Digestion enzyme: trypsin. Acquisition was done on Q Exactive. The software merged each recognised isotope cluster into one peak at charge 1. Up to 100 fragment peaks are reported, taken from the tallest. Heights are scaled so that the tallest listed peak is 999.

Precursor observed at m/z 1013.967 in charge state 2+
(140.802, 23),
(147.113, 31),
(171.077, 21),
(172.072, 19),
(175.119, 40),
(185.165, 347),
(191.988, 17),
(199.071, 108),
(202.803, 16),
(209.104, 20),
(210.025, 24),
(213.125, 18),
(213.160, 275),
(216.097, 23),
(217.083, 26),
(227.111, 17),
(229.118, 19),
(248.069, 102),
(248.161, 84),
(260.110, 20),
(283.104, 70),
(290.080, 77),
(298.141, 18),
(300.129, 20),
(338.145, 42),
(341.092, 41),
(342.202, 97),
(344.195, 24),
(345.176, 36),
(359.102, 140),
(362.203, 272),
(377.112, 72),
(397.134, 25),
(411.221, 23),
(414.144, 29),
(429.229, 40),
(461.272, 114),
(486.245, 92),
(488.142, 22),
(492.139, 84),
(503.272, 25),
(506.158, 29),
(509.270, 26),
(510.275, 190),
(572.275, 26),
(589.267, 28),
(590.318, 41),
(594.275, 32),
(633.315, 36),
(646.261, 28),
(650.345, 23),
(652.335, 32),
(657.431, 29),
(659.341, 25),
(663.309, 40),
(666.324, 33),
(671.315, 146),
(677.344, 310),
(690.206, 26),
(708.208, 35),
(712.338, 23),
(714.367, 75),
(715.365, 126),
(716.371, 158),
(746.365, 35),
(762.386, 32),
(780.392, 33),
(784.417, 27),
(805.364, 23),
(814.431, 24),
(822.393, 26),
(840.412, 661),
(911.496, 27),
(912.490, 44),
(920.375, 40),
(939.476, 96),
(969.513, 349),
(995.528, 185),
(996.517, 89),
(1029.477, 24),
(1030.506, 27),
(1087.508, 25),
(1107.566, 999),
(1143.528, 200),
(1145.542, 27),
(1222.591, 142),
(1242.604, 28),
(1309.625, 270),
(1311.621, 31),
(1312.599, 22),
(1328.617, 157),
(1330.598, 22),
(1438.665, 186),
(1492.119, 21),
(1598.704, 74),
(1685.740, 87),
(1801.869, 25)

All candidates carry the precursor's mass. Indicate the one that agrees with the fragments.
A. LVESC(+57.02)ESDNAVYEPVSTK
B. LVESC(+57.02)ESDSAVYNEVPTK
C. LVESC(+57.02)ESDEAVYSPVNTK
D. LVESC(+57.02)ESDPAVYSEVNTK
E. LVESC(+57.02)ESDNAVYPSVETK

It is D, LVESC(+57.02)ESDPAVYSEVNTK.

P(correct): 99%
Matched peaks: 1107.57: y(10), 840.41: y(7), 185.17: a(2), 677.34: y(6), 213.16: b(2), 362.20: y(3), 1309.63: y(12), 1438.67: y(13), 1222.59: y(11), 359.10: int ESC(+57.02)-H2O, 461.27: y(4), 199.07: int ES-H2O, 248.07: int SC(+57.02), 342.20: b(3), 939.48: y(8), 1685.74: y(15), 492.14: int C(+57.02)ESD, 248.16: y(2), 290.08: int C(+57.02)E, 1598.70: y(14), 377.11: int ESC(+57.02), 590.32: y(5), 920.38: b(8), 429.23: b(4), 345.18: y(3)-NH3, 147.11: y(1), 506.16: int ESC(+57.02)E, 589.27: b(5), 822.39: y(7)-H2O, 217.08: int ES, 659.34: y(6)-H2O, 344.20: y(3)-H2O, 216.10: int NT, 411.22: b(4)-H2O, 229.12: int VE